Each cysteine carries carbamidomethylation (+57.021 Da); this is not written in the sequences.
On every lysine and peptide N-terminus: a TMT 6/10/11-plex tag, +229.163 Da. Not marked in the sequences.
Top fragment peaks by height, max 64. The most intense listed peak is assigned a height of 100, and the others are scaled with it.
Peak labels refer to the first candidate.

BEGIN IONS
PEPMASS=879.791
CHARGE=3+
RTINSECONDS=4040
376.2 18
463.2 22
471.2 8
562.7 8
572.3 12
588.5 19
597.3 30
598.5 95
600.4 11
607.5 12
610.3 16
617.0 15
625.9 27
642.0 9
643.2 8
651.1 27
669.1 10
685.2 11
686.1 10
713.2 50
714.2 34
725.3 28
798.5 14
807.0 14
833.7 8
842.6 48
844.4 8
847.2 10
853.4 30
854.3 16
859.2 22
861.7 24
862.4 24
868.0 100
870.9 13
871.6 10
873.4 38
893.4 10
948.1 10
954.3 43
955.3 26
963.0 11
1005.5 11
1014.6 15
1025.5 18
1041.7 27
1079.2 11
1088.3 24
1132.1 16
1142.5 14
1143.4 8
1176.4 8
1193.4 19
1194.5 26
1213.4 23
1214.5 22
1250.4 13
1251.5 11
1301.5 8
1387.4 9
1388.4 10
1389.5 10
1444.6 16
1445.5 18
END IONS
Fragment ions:
y1 +K	376.2
y2 +S	463.2
y3 +F	610.3
y4 +D	725.3
y5 +Q	853.4
y6 +T	954.3
y7 +A	1025.5
y9 +PA	1193.4
y9(2+)	597.3
y10 +G	1250.4
y10(2+)	625.9
y11(2+) +S	669.1
y17(2+)	963.0
b3 +ELQ	600.4
b5 +IC	873.4
b8 +PAT	1142.5
b9 +A	1213.4
b10(2+) +S	651.1
b11 +S	1387.4
b12 +G	1444.6
b14(2+) +PA	807.0
b15(2+) +A	842.6
b18(2+) +TQD	1014.6
b19(2+) +F	1088.3
y9-17	1176.4
b18-18(2+)	1005.5
a3	572.3
b4 or y12(2+)	713.2
y5+i	854.3
y6+i	955.3
b8+i	1143.4
y10+i	1251.5
b11+i	1388.4
b12+i	1445.5
Best match: ELQICPATASSGPAATQDFSK
Certainty: 99%
Runners-up: none
Modified residues: only the fixed ones
Chemical formula: C108[13C]8H187N27[15N]2O38S
Explained intensity: 54%
Cleavages seen: 15 of 20
Protein: Tyrosine-protein kinase ABL1 (Abl1, P00520)
Location: 1089-1109
Organism: Mus musculus

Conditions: Biological source: Mus musculus. The protein sample was treated with trypsin for digestion. Note that fragmentation was by CID. Fragment tolerance: 0.5 m/z.